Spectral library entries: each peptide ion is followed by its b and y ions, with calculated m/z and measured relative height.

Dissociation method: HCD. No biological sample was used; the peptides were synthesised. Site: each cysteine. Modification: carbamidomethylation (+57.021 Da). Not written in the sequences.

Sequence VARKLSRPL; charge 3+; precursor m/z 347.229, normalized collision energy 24
229.155 1 y2
284.700 7 b5++
293.190 2 y5++
357.237 1 y6++
385.256 1 y3
406.267 2 b7++
435.288 7 y7++
455.309 6 b4
470.806 100 y8++
472.288 19 y4
585.372 3 y5

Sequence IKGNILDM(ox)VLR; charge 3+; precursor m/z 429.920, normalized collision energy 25
175.119 26 y1
267.657 12 y4++
288.203 68 y2
325.171 18 y5++
377.727 7 b7++
381.713 16 y6++
387.271 70 y3
413.251 20 b4
451.244 15 b8++
526.335 83 b5
534.307 45 y4
587.834 14 y10++
639.419 25 b6
649.334 100 y5
754.446 30 b7
762.418 20 y6
901.481 9 b8

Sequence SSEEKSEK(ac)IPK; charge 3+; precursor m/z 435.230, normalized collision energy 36
147.113 22 y1
175.071 14 b2
244.166 100 y2
357.250 7 y3
436.266 5 y7++
474.219 3 b8++
500.787 1 y8++
527.355 6 y4
561.251 2 b5
565.309 2 y9++
608.825 2 y10++
656.398 6 y5
743.430 19 y6
871.525 4 y7
1000.567 1 y8

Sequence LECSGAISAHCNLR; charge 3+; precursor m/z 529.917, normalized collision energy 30
175.119 15 y1
243.134 45 b2
288.203 2 y2
350.171 7 y5++
385.690 4 y6++
403.165 6 b3
429.206 18 y7++
485.748 19 y8++
521.267 19 y9++
549.777 45 y10++
562.277 24 y4
593.293 55 y11++
673.309 100 y12++
699.336 32 y5
737.830 28 y13++
770.373 21 y6
857.405 62 y7
970.489 19 y8
1098.547 8 y10
1185.579 6 y11

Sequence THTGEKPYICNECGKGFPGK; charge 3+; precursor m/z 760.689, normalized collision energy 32
147.113 16 y1
204.134 15 y2
239.114 100 b2
301.187 91 y3
340.162 18 b3
397.183 7 b4
425.716 7 y8++
505.277 9 y5
526.226 9 b5
627.274 9 y11++
654.321 12 b6
690.393 7 y7
813.874 9 y14++
850.424 16 y8
877.921 13 y15++
970.953 13 y17++
979.467 12 y9
1021.477 46 y18++
1093.510 13 y10
1253.540 10 y11
1626.740 9 y14

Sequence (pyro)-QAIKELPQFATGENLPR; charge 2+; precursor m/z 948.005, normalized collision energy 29
272.172 6 y2
385.256 1 y3
424.255 3 b4
499.299 4 y4
553.298 26 b5
615.317 4 y11++
666.382 36 b6
671.859 2 y12++
685.363 5 y6
763.435 2 b7
786.410 6 y7
800.428 6 y14++
856.970 1 y15++
857.448 10 y8
891.493 2 b8
1004.516 8 y9
1038.562 2 b9
1109.599 2 b10
1132.575 4 y10
1229.627 100 y11
1342.711 17 y12
1471.754 9 y13

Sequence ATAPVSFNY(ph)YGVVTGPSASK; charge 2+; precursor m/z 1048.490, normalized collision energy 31
234.145 16 y2
244.129 3 b3
305.182 5 y3
341.182 7 b4
489.267 26 y5
546.288 66 y6
647.336 100 y7
746.404 71 y8
845.473 14 y9
902.494 46 y10
926.930 97 y17++
962.448 20 y18++
1065.557 49 y11
1308.587 22 y12
1422.630 30 y13
1569.698 20 y14
1656.731 37 y15

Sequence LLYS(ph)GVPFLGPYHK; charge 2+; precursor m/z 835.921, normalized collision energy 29
147.113 4 y1
227.175 10 b2
284.172 3 y2
479.761 5 y8++
544.288 4 y4
601.309 15 y5
614.259 2 b5
713.327 3 b6
714.393 7 y6
861.462 3 y7
958.515 100 y8
1057.583 3 y9
1114.604 4 y10

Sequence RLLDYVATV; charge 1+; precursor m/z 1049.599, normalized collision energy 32
270.192 3 b2
383.277 6 b3
498.303 100 b4
661.367 7 b5
760.435 4 b6
831.472 4 b7
932.520 9 b8